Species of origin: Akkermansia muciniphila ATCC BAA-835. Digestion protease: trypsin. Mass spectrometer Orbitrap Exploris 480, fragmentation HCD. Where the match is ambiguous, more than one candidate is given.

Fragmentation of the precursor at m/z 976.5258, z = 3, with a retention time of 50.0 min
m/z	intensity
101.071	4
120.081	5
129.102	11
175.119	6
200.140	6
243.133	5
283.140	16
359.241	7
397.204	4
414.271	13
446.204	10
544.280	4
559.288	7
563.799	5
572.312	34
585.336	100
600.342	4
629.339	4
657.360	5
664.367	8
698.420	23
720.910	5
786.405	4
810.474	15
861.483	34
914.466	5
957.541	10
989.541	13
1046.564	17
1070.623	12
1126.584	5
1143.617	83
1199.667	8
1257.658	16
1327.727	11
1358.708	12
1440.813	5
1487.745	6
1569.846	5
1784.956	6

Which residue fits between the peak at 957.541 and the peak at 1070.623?
They sit 113.082 apart, and that matches leucine or isoleucine (L/I) (residue mass 113.084).

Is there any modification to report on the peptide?
No modification to report.

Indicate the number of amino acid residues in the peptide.
26 residues long.

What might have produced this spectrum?
  AKITPEGIFIEQLETNPGQYIPEALR (confident)

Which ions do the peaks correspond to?
101.071 is Imm-Q; 120.081 is Imm-F; 175.119 is y1+; 200.140 is b2+; 243.133 is int. IE; 283.140 is int. PGQ; 359.241 is y3+; 414.271 is b4+; 446.204 is int. PGQY; 544.280 is int. PEGIF; 559.288 is int. PGQYI; 563.799 is y10-NH3++; 572.312 is y10++; 585.336 is y5+; 600.342 is b11++; 629.339 is y11++; 657.360 is int. PEGIFI; 664.367 is b12++; 698.420 is y6+; 720.910 is b13++; 810.474 is b8+; 861.483 is y7+; 957.541 is b9+; 989.541 is y8+; 1046.564 is y9+; 1070.623 is b10+; 1126.584 is y10-NH3+; 1143.617 is y10+; 1199.667 is b11+; 1257.658 is y11+; 1327.727 is b12+; 1358.708 is y12+; 1440.813 is b13+; 1487.745 is y13+; 1569.846 is b14+; 1784.956 is b16+

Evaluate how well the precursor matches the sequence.
Error +3.9 ppm vs. calculated m/z 976.5220.

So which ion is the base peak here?
The identity of the m/z 585.336 peak is y5+: the last 5 residues (PEALR), charge 1+.

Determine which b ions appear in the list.
b2, b4, b8, b9, b10, b11, b12, b13, b14 and b16.